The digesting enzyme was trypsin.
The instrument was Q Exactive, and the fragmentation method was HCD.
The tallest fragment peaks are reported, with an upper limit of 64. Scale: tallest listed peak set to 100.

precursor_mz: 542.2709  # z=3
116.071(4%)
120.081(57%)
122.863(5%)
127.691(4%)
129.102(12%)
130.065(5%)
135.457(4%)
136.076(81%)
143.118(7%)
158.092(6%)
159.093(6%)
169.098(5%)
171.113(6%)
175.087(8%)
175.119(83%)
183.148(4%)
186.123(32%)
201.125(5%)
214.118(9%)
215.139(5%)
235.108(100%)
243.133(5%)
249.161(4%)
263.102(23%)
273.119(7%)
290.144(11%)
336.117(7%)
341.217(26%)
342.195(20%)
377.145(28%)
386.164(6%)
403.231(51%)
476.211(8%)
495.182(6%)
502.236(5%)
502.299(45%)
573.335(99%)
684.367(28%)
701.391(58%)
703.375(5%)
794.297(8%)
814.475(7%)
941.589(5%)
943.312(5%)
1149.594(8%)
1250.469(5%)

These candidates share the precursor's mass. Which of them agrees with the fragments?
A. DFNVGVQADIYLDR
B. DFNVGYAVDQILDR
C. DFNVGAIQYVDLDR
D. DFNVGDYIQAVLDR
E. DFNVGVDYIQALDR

Option D, DFNVGDYIQAVLDR. For the b and y ions, the match counts are 7 for A, 7 for B, 7 for C, 11 for D and 7 for E.

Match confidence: very strong, 99%
What each peak is: 175.119 [y1 +R] | 290.144 [y2 +D] | 403.231 [y3 +L] | 502.299 [y4 +V] | 573.335 [y5 +A] | 701.391 [y6 +Q] | 814.475 [y7 +I] | 1149.594 [y10 +GDY] | 263.102 [b2 +DF] | 377.145 [b3 +N] | 476.211 [b4 +V] | 158.092 [y1-NH3] | 273.119 [y2-NH3] | 684.367 [y6-NH3] | 342.195 [y6-H2O(2+)] | 794.297 [b7-NH3] | 235.108 [a2] | 143.118 [int AV-CO] | 171.113 [int AV] | 186.123 [int NV-CO] | 214.118 [int NV] | 336.117 [int GDY] | 386.164 [int NVGD] | 120.081 [imm F] | 136.076 [imm Y]